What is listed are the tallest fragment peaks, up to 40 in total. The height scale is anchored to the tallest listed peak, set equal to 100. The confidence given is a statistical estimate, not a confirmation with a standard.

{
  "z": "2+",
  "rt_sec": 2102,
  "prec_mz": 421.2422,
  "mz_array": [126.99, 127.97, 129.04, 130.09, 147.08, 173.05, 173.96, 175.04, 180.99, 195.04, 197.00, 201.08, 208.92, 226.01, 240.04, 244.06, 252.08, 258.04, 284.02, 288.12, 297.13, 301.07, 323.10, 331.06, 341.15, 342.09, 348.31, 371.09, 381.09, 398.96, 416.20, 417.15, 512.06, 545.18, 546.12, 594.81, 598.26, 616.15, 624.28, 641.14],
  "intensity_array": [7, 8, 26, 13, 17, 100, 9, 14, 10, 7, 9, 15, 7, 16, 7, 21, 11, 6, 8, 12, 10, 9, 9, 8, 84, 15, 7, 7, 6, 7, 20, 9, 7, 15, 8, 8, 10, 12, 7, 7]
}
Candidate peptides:
  TVEK(carb)PPK: 0.85
  another sequence or form: 0.15
Chemical formula: C37H64N10O12 | Matched intensity: 52% | Backbone bonds with an ion: 4 of 6 | Measured neutral mass: 840.470 Da | Stretches of unproven order: T1-V2, E3-K4
Peak identities:
mz,ion
129.04,y1-H2O
147.08,y1
173.05,a2
201.08,b2
226.01,y2-H2O
244.06,y2
323.10,y3-H2O
341.15,y3
598.26,b5
624.28,y5-NH3

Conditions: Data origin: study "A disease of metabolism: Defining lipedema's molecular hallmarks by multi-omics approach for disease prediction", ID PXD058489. Taxonomy: Homo sapiens. The sample: run type: fraction series; material: subcutaneous adipose tissue; fraction: gel slice 1. Enzyme: trypsin. Acquisition was done on Orbitrap Fusion Lumos. Fragment masses are of low resolution, good to about 0.5 m/z.